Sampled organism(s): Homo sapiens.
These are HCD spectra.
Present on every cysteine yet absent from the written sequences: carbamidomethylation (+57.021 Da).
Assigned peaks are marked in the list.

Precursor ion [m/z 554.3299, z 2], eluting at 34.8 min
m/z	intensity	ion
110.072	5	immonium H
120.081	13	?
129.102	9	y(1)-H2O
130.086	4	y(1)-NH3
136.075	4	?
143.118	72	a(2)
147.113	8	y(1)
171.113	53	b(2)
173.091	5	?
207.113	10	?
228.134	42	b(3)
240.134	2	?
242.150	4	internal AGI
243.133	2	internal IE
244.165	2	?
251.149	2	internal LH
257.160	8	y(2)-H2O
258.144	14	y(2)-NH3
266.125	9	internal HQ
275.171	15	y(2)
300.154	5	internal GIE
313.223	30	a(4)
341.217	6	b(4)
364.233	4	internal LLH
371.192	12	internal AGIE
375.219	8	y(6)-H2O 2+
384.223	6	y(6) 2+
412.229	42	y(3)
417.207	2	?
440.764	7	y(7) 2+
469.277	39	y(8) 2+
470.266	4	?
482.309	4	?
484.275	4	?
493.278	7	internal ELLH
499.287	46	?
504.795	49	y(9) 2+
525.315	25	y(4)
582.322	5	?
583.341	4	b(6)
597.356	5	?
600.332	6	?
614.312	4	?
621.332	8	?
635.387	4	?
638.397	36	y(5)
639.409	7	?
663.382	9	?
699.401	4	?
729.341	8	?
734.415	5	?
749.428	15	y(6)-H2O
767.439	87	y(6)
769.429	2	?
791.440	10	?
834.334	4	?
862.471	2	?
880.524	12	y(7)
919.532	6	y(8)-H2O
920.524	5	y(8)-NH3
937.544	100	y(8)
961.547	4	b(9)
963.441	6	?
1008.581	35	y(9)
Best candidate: VAGIELLHQK (prob. 99%)
Molecular formula: C50H86N14O14
Precursor error: +0.4 ppm
Explained intensity: 81%
Protein: Claudin domain-containing protein 1 (CLDND1, Q9NY35)
Position in protein: 192-201
Neutral mass: 1106.645 Da